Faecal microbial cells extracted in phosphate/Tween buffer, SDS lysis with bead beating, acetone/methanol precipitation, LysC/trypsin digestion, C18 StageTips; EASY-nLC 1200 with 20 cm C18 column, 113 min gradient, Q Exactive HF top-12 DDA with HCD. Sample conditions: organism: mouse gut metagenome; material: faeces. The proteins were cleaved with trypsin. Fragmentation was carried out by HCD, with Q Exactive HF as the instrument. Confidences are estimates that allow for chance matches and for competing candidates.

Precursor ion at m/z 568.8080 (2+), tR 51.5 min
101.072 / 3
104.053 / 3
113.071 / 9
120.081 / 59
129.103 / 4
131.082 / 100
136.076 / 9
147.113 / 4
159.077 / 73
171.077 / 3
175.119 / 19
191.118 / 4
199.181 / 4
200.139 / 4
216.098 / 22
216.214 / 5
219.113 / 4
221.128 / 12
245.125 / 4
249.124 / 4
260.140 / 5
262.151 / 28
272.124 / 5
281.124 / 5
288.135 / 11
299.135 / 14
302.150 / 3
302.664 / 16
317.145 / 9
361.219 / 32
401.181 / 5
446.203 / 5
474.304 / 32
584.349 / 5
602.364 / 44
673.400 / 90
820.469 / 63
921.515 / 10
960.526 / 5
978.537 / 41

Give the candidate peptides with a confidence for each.
SAGTFAQLVSR, firm

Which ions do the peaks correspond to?
175.12 (y1), 262.15 (y2), 361.22 (y3), 474.30 (y4), 602.36 (y5), 673.40 (y6), 820.47 (y7), 921.52 (y8), 978.54 (y9), 159.08 (b2), 216.10 (b3), 317.15 (b4), 245.13 (y2-NH3), 584.35 (y5-H2O), 960.53 (y9-H2O), 299.14 (b4-H2O), 446.20 (b5-H2O), 131.08 (a2), 191.12 (FA-CO internal), 219.11 (FA internal), 221.13 (TF-CO internal), 249.12 (TF internal), 101.07 (imm Q), 120.08 (imm F)